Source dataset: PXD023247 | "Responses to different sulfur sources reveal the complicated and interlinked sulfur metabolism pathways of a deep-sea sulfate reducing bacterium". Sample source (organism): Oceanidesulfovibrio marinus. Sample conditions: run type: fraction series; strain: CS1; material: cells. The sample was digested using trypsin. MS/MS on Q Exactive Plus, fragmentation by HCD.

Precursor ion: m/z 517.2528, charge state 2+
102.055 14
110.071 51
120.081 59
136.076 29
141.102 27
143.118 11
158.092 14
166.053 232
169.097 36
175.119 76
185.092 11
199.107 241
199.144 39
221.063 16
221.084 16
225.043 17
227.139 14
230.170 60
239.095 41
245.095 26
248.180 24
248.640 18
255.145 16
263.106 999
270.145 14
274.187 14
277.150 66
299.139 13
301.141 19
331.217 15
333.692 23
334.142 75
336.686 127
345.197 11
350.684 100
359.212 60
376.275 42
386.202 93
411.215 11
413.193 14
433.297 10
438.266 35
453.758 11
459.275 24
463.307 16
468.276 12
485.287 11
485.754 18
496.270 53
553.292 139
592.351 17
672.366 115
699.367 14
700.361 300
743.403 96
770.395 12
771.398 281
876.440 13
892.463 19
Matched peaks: 102.055 imm(E) | 110.071 imm(H) | 120.081 imm(F) | 141.102 internal AP-CO | 166.053 y1 | 169.097 internal AP | 199.107 y2-CH4SO | 230.170 tag ion | 245.095 y2-H2O | 263.106 y2 | 270.145 y3-CH4SO | 331.217 a1 | 334.142 y3 | 350.684 b4²⁺ | 359.212 b1 | 386.202 b5²⁺ | 413.193 internal HGFA | 468.276 a2 | 496.270 b2 | 553.292 b3 | 672.366 a4 | 700.361 b4 | 743.403 a5 | 771.398 b5
Ranking:
1) (+229.16)-EHGFAPM(+15.99) (confident, 99%)
Modified residues: a TMT 6/10/11-plex tag on the N-terminus and oxidation on M7
Molecular formula: C43[13C]4H69N10[15N]O13S
Monoisotopic mass: 1032.4902 Da
Error: +0.9 ppm
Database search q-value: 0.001
Neutral mass: 1032.491 Da